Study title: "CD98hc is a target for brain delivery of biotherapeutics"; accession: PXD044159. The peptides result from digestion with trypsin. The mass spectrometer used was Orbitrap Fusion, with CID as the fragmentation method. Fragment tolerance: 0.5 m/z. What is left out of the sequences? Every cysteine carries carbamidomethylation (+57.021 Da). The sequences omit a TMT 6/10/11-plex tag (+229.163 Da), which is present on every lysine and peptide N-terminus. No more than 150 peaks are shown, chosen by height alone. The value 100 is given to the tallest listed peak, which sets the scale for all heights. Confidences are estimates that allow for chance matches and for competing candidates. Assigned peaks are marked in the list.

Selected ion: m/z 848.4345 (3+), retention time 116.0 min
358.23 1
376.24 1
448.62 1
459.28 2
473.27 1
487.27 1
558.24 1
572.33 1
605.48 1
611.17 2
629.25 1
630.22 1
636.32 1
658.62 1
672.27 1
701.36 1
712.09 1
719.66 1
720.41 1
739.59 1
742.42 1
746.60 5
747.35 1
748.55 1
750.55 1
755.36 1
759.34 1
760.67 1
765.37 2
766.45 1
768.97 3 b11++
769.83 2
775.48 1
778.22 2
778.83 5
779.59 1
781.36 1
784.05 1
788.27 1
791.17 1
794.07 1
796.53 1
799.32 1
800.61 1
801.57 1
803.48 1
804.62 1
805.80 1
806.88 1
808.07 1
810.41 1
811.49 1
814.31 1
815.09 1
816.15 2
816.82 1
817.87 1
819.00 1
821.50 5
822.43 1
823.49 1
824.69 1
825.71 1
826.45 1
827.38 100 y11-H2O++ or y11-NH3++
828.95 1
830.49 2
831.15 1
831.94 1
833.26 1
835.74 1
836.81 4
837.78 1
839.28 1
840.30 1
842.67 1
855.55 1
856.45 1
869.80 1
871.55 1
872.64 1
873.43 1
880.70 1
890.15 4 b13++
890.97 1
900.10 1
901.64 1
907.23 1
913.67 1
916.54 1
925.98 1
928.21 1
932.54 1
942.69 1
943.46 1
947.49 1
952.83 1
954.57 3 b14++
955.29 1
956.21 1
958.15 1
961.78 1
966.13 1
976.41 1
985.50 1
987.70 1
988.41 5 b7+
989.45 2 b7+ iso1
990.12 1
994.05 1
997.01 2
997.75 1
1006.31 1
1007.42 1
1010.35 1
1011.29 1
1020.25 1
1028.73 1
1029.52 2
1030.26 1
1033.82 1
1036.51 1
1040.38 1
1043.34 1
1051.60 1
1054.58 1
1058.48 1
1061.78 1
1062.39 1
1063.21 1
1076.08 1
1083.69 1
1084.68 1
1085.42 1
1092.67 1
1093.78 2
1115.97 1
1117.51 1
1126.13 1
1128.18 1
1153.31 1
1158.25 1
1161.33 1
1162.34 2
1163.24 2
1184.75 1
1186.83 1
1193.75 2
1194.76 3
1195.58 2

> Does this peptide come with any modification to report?
Yes, this peptide has oxidation on M16.

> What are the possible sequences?
QEAAIMDYNRDIEEIM[+15.9949]K
P(correct): 0.99
Not ruled out: none close

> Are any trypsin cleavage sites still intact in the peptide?
Count: 1. Location: after R10.

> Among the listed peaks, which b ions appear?
b7, b11, b13 and b14.

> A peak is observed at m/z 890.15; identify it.
At m/z 890.15: b13++, corresponding to the first 13 residues (QEAAIMDYNRDIE), charge 2+.

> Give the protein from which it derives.
Laminin subunit gamma-1 (LAMC1, P11047), residues 1568 to 1584.